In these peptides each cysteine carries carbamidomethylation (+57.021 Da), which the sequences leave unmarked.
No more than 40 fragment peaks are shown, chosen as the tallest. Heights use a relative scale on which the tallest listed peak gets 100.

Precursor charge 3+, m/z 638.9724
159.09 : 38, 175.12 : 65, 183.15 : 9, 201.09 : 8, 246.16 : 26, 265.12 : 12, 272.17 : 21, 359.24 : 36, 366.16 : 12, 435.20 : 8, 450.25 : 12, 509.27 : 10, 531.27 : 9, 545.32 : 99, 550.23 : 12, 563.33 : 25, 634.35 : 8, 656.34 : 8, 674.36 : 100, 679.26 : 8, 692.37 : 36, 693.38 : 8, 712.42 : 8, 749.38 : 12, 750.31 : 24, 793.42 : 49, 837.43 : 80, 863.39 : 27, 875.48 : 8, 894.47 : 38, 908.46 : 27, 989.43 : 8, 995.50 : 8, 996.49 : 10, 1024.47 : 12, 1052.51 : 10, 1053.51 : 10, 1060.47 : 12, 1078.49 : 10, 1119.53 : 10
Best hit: AEDPHEAIGSAYEWIAR
Probability correct: 99%
Runners-up: n/a
Calculated monoisotopic mass: 1913.8908 Da | Explained intensity: 68% | Bond coverage: 13 of 16 | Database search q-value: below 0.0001 | Protein match: ABC transporter ATP-binding protein (Bd0995, Q6MP69) | Location: 91-107 | Organism: Bdellovibrio bacteriovorus
Fragment annotation: 175.12 = y1 +R | 246.16 = y2 +A | 359.24 = y3 +I | 545.32 = y4 +W | 674.36 = y5 +E | 837.43 = y6 +Y | 908.46 = y7 +A | 995.50 = y8 +S | 1052.51 = y9 +G | 201.09 = b2 +AE | 550.23 = b5 +DPH | 679.26 = b6 +E | 750.31 = b7 +A | 863.39 = b8 +I | 1078.49 = b11 +GSA | 656.34 = y5-H2O | 989.43 = b10-H2O | 1060.47 = b11-H2O | 435.20 = internal-PHEA | 159.09 = immonium W | 996.49 = y8+i | 1053.51 = y9+i

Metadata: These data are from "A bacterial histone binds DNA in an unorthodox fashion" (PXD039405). Sample details: organism: Bdellovibrio bacteriovorus; material: cells; extract: whole cell extract; method: Q Exactive, HCD, 120 min gradient. Enzyme: trypsin. The experiment used HCD for fragmentation.